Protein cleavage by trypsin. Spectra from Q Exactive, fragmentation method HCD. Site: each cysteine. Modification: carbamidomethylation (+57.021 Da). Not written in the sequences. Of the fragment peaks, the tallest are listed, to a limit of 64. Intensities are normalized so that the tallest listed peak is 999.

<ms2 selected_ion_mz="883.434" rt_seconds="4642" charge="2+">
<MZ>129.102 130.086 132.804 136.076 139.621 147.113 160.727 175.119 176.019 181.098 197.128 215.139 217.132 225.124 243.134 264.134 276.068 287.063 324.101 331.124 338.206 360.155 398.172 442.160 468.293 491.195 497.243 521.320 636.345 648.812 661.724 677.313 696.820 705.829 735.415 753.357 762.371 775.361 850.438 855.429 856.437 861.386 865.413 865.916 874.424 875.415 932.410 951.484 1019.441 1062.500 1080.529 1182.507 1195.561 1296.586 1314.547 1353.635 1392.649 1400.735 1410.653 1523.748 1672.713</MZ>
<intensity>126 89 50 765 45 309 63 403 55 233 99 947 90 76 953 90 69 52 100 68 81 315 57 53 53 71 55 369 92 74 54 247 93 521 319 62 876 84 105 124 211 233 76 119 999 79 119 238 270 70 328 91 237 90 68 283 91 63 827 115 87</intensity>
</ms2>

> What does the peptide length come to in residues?
It contains 16 residues.

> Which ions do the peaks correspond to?
147.113,y1 +K
521.320,y4 +RFA
636.345,y5 +D
735.415,y6 +V
850.438,y7 +D
951.484,y8 +T
1080.529,y9 +E
1195.561,y10 +D
1296.586,y11 +T
648.812,y11^2+
1353.635,y12 +G
677.313,y12^2+
1410.653,y13 +G
705.829,y13^2+
1523.748,y14 +L
762.371,y14^2+
243.134,b2 +EL
129.102,y1-18
130.086,y1-17
1392.649,y13-18
696.820,y13-18^2+
753.357,y14-18^2+
225.124,b2-18
338.206,b3-18
215.139,a2
874.424,precursor-18^2+
331.124,GGTD internal

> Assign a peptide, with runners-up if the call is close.
1) ELLGGTDETDVDRFAK, almost certain, 99%

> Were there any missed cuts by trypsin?
Total missed: 1 (after R13).

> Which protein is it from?
Glucosidase 2 subunit beta (NEMVEDRAFT_v1g245724, A7SJQ2), residues 260 to 275.

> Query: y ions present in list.
y1, y4, y5, y6, y7, y8, y9, y10, y11, y12, y13 and y14.